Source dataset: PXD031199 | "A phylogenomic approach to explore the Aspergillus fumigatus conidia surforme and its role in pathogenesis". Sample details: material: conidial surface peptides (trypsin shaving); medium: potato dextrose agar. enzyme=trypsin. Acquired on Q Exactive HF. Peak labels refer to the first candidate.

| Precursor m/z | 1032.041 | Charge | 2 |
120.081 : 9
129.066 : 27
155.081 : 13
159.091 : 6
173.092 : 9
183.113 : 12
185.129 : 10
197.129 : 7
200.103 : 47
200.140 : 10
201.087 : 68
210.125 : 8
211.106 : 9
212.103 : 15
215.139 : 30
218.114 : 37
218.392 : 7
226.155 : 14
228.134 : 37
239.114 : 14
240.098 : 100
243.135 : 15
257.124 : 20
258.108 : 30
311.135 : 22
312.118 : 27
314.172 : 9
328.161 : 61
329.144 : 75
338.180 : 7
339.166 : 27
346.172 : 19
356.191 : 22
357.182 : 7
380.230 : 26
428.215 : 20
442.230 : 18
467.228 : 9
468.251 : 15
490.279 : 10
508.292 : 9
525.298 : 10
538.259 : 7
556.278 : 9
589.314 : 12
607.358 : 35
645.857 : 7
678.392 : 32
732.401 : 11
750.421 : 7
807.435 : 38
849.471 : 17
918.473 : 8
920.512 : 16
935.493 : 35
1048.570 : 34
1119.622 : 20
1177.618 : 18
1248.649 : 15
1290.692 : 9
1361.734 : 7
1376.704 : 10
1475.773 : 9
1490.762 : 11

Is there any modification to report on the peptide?
Negative.

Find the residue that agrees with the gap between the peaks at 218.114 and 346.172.
The gap amounts to 128.058; the matching residue is glutamine (Q) at residue mass 128.059.

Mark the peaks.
{"y2 +QA": 218.114, "y3 +Q": 346.172, "b2 +EL": 243.135, "b7": 750.421, "b8 +V": 849.471, "b9 +A": 920.512, "b11 +EQ": 1177.618, "b11 2+": 589.314, "b12 +L": 1290.692, "b12 2+": 645.857, "b13 +A": 1361.734, "b14 +E": 1490.762, "y2-H2O": 200.103, "y2-NH3": 201.087, "y3-H2O": 328.161, "y3-NH3": 329.144, "y4-NH3": 428.215, "y5-NH3": 556.278, "b7-H2O": 732.401, "a2": 215.139, "internal LAE": 314.172, "internal QVQ": 356.191, "internal PGPK": 380.230, "internal AEQL": 442.230, "internal PGPKQV": 607.358}

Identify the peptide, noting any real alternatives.
ELPGPKQVAEQLAEQVQQA
Estimated confidence: high, 98%

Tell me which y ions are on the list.
y2 and y3.

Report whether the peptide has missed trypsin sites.
The enzyme failed to cut after K6, giving a count of 1.

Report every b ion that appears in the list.
b2, b7, b8, b9, b11, b12, b13 and b14.

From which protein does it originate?
Uncharacterized protein (ALT_7902, A0AAN4TDK9, Aspergillus lentulus), residues 188 to 206 (shared; other genes: 2).